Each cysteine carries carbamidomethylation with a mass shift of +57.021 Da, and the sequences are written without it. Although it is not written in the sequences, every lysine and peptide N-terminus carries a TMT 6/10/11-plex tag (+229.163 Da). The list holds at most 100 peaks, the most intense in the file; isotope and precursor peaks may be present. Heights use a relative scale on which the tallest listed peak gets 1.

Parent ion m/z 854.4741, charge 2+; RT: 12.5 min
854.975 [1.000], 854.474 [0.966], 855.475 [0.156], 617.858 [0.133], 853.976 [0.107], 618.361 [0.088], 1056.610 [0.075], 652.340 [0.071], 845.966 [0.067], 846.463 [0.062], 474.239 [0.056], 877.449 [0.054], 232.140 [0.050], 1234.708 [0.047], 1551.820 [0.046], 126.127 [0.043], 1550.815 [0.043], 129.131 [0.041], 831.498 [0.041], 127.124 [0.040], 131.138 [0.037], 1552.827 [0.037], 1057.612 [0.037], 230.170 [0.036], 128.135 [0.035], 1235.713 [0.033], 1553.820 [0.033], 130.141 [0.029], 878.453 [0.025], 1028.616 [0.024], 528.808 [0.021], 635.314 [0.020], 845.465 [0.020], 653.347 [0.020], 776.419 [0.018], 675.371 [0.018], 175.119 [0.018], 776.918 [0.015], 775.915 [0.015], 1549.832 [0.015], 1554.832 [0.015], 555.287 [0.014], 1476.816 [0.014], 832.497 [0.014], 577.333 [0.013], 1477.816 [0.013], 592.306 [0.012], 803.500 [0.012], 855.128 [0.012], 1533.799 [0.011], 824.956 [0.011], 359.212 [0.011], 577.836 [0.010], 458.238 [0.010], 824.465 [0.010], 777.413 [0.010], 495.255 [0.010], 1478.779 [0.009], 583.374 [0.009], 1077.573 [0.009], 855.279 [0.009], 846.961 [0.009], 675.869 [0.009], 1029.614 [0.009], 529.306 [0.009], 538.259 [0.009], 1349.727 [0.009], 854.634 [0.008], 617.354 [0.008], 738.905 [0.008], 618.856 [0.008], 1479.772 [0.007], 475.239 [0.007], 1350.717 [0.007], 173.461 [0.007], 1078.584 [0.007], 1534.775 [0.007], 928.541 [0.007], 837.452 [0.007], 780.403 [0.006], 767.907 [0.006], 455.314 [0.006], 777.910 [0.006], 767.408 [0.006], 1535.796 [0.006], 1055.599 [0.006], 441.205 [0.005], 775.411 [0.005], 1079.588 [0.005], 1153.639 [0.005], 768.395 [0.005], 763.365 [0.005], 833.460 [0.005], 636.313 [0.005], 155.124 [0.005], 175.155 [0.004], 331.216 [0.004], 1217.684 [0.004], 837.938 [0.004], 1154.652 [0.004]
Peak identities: 175.12 [y1], 232.14 [y2], 458.24 [y4], 555.29 [y5], 652.34 [y6], 780.40 [y7], 877.45 [y8], 1234.71 [y9], 617.86 [y9^2], 1349.73 [y10], 675.37 [y10^2], 359.21 [b1], 474.24 [b2], 831.50 [b3], 928.54 [b4], 1056.61 [b5], 528.81 [b5^2], 577.33 [b6^2], 1476.82 [b9], 738.91 [b9^2], 441.21 [y4-NH3], 538.26 [y5-NH3], 635.31 [y6-NH3], 763.37 [y7-NH3], 1217.68 [y9-NH3], 617.35 [b7-NH3^2], 331.22 [a1], 803.50 [a3], 1028.62 [a5], 845.47 [parent-H2O^2], 845.97 [parent-NH3^2], 854.47 [parent^2], 455.31 [internal-KP], 583.37 [internal-KPQ], 230.17 [intact tag], 126.13 [tag reporter], 127.12 [tag reporter], 128.14 [tag reporter], 129.13 [tag reporter], 130.14 [tag reporter], 131.14 [tag reporter], 475.24 [b2 iso1], 529.31 [b5^2 iso1], 577.84 [b6^2 iso1], 618.36 [y9^2 iso1], 636.31 [y6-NH3 iso1], 653.35 [y6 iso1], 675.87 [y10^2 iso1], 832.50 [b3 iso1], 846.46 [parent-NH3^2 iso1], 846.96 [parent-NH3^2 iso2], 854.98 [parent^2 iso1], 855.48 [parent^2 iso2], 878.45 [y8 iso1], 1029.61 [a5 iso1], 1057.61 [b5 iso1], 1235.71 [y9 iso1], 1477.82 [b9 iso1]
Possible sequences:
* EDKPQPPPEGR, 0.99
Modified residues: only the fixed ones | Formula: C69[13C]8H124N18[15N]2O23 | Intensity explained: 86% | Residues whose order the peaks leave open: P8-E9

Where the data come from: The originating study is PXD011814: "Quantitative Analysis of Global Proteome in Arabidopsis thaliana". The sample material stems from Arabidopsis thaliana. Experimental condition: material: seedling. Digested with trypsin. Recorded with HCD fragmentation (instrument: Q Exactive).